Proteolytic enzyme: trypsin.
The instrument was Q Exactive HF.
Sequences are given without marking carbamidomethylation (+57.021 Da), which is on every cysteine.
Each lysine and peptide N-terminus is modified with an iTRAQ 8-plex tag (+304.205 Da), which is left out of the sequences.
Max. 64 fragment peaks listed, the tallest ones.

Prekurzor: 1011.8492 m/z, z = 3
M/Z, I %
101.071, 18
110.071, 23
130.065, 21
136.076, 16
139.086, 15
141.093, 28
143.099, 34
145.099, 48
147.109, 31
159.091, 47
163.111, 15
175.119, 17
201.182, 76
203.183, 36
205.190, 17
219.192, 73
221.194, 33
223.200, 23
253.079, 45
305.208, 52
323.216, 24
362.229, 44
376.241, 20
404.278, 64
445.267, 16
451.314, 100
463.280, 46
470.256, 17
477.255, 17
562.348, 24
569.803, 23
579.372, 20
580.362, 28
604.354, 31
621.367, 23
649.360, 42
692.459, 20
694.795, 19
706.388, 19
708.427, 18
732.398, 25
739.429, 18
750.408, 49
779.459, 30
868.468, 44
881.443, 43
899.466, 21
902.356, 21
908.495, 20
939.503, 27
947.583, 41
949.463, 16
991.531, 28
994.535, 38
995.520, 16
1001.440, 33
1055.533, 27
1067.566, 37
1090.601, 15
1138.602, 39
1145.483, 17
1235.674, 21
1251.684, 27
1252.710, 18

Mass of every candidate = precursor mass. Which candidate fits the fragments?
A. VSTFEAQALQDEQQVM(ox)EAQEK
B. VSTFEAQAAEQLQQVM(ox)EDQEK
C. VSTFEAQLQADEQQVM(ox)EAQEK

Answer: A

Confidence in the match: 0.99
Marked peaks: 451.314 is y1 | 580.362 is y2 | 708.427 is y3 | 779.459 is y4 | 908.495 is y5 | 1055.533 is y6 | 404.278 is b1 | 739.429 is b4 | 868.468 is b5 | 939.503 is b6 | 1067.566 is b7 | 1138.602 is b8 | 1251.684 is b9 | 562.348 is y2-18 | 991.531 is y6-64 | 1090.601 is y7-64 | 101.071 is immonium Q